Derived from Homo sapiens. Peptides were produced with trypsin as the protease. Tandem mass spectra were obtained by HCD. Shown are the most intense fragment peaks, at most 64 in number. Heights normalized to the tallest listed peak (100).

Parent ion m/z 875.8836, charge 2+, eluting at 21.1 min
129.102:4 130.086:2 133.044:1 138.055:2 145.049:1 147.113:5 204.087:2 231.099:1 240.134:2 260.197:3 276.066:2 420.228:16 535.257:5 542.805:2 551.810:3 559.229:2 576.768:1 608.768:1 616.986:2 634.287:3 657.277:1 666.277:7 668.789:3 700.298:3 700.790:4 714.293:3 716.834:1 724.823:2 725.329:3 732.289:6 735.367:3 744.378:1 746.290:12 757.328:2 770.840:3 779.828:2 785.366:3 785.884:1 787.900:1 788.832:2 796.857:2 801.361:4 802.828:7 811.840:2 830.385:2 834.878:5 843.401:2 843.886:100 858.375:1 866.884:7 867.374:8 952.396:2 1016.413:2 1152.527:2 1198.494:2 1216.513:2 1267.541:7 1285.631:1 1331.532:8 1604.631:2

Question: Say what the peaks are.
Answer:
| m/z | ion |
|---|---|
| 129.102 | y1-H2O+ |
| 130.086 | y1-NH3+ |
| 133.044 | imm. C(cam) |
| 147.113 | y1+ |
| 260.197 | y2+ |
| 420.228 | y3+ |
| 535.257 | y4+ |
| 559.229 | b9++ |
| 608.768 | b10++ |
| 657.277 | b11-H2O++ |
| 666.277 | b11++ |
| 716.834 | y11++ |
| 735.367 | y6+ |
| 746.290 | b12++ |
| 796.857 | y12++ |
| 802.828 | b13++ |
| 843.886 | precursor-CH4SO++ |
| 866.884 | precursor-H2O++ |
| 867.374 | precursor-NH3++ |
| 1016.413 | b8+ |
| 1152.527 | b10-CH4SO+ |
| 1198.494 | b10-H2O+ |
| 1216.513 | b10+ |
| 1267.541 | b11-CH4SO+ |
| 1285.631 | y10+ |
| 1331.532 | b11+ |
| 1604.631 | b13+ |

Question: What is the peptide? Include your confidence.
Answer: ASC(cam)M(ox)HRQETVDC(cam)LK
Match confidence: secure

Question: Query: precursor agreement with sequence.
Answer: Using the theoretical m/z of 875.8871, one obtains an error of -4.0 ppm.

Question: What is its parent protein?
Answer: Calcium/calmodulin-dependent protein kinase type II subunit alpha (CAMK2A, Q9UQM7), residues 278 to 291.